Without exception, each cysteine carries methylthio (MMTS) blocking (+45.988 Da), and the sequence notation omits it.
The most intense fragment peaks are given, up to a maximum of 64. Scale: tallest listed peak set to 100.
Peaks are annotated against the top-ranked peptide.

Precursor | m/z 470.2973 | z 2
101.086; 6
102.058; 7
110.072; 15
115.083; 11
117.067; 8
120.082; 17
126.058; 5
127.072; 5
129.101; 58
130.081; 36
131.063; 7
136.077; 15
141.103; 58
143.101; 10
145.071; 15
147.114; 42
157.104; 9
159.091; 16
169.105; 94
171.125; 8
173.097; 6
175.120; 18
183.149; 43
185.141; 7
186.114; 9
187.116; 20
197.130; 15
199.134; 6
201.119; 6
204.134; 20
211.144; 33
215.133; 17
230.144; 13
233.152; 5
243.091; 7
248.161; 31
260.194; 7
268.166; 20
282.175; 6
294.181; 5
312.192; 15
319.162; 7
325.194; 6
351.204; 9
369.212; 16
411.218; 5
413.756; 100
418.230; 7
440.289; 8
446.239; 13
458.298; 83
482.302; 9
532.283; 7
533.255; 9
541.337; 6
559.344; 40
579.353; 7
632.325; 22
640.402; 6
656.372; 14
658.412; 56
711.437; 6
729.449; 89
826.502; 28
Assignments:
* 147.114 = y1 +K
* 248.161 = y2 +T
* 458.298 = y4 +PL
* 559.344 = y5 +T
* 658.412 = y6 +V
* 729.449 = y7 +A
* 826.502 = y8 +P
* 413.756 = y8^2+
* 211.144 = b2 +IP
* 482.302 = b5 +AVT
* 579.353 = b6 +P
* 129.101 = y1-H2O
* 440.289 = y4-H2O
* 541.337 = y5-H2O
* 640.402 = y6-H2O
* 711.437 = y7-H2O
* 183.149 = a2
* 268.166 = internal PAV
* 294.181 = internal TPL-H2O
* 312.192 = internal TPL
* 369.212 = internal PAVT
Suggested sequence: IPAVTPLTK
Reliability: 99%
Mods: none | Elemental formula: C44H78N10O12 | Precursor error: -0.0 ppm | Intensity explained: 54% | Cleavages seen: 8 of 8 | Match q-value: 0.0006 | Precursor neutral mass: 938.580 Da

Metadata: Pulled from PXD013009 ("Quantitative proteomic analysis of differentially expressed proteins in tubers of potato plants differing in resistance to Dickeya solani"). Source organism: Solanum tuberosum. Enzyme: trypsin. The data come from Q Exactive.